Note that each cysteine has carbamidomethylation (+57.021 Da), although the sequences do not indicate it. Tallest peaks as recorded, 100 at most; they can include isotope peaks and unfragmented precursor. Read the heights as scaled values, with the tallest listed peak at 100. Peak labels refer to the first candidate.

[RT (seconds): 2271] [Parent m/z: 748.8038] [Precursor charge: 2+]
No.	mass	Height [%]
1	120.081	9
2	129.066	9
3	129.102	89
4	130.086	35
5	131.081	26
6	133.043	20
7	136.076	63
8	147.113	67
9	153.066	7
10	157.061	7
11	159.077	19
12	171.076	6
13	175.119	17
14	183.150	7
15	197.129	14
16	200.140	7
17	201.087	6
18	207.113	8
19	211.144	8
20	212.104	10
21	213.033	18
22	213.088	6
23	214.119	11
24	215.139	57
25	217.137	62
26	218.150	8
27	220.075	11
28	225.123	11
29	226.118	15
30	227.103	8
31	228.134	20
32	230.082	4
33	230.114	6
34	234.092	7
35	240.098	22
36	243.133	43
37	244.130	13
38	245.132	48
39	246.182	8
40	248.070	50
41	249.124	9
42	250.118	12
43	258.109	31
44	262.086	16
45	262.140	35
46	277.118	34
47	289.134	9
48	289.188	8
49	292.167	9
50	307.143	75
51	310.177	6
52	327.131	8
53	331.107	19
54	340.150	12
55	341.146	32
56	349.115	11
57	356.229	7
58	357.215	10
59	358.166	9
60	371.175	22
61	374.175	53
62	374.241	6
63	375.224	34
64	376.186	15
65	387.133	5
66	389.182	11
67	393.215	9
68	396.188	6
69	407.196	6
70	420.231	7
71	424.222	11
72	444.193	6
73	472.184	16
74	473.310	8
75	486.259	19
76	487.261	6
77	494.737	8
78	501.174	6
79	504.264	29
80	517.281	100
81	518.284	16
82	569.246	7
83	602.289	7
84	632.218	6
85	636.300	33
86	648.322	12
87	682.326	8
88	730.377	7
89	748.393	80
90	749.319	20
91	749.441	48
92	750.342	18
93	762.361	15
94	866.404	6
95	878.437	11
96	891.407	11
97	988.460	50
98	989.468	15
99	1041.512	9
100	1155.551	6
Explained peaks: y1 +K at 147.113, y2 +C at 307.143, y3 +I at 420.231, y4 +P at 517.281, y5 +M at 648.322, y6 +N at 762.361, y7 +E at 891.407, y8 +P at 988.460, y8 2+ at 494.737, b2 +SC at 248.070, b3 +T at 349.115, y1-H2O at 129.102, y1-NH3 at 130.086, y2-H2O at 289.134, b3-H2O at 331.107, a2 at 220.075, PEN internal at 341.146, PIC internal at 371.175, CPE internal at 387.133, PENM internal at 472.184, CPEN internal at 501.174, PENMPI internal at 682.326, immonium C(cam) at 133.043, y4 isotope at 518.284, y8 isotope at 989.468
Proposed sequence: SCTCPENMPICK
Est. probability: 99%
PTMs: only the fixed ones
Molecular formula: C58H97N17O21S4
Calculated mass: 1495.5928 Da
Explained intensity: 36%
Bonds covered: 10 of 11
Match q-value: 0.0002
Source protein: Ribosomal RNA small subunit methyltransferase H (rsmH, P62477)
Position in protein: 260-271
Residues whose order the peaks leave open: S1-C2

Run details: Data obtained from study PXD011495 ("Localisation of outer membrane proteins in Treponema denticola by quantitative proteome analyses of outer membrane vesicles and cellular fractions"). The sample was prepared from Treponema denticola ATCC 35405. Recorded for this sample: strain: ATCC 35405. Proteins were digested with trypsin. Note that the instrument was Q Exactive.